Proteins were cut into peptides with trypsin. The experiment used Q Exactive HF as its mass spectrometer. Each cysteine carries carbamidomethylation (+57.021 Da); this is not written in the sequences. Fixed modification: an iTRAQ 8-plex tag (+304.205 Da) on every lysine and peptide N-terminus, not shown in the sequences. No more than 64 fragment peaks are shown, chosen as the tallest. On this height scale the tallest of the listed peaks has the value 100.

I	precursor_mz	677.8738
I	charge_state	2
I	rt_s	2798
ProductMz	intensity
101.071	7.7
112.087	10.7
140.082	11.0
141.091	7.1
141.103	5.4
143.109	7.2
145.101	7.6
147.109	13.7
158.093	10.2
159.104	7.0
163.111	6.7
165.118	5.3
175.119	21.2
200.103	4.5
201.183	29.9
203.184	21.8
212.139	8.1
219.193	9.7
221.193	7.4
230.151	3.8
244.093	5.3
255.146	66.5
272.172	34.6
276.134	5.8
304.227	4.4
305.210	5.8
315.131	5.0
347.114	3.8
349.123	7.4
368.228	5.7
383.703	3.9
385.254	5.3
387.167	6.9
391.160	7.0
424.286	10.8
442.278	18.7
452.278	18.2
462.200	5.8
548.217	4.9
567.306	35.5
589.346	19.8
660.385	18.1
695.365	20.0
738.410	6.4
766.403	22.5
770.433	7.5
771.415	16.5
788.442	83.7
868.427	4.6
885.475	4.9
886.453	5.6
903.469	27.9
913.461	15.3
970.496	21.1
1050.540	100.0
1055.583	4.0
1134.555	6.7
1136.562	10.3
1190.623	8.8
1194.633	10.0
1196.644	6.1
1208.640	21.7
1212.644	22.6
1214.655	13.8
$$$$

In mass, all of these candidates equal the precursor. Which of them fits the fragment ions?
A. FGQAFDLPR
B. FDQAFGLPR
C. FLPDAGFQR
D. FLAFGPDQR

B, sequence FDQAFGLPR.

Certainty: 99%
Interpreted peaks: 101.071 [immonium Q] | 112.087 [immonium R-NH3] | 158.093 [y1-NH3] | 175.119 [y1] | 200.103 [int(QA)] | 244.093 [int(DQ)] | 255.146 [y2-NH3] | 272.172 [y2] | 276.134 [int(AFG)] | 315.131 [int(DQA)] | 368.228 [y3-NH3] | 385.254 [y3] | 424.286 [a1] | 442.278 [y4] | 452.278 [b1] | 462.200 [int(DQAF)] | 567.306 [b2] | 589.346 [y5] | 660.385 [y6] | 695.365 [b3] | 738.410 [a4] | 766.403 [b4] | 771.415 [y7-NH3] | 788.442 [y7] | 885.475 [a5] | 886.453 [y8-NH3] | 903.469 [y8] | 913.461 [b5] | 970.496 [b6]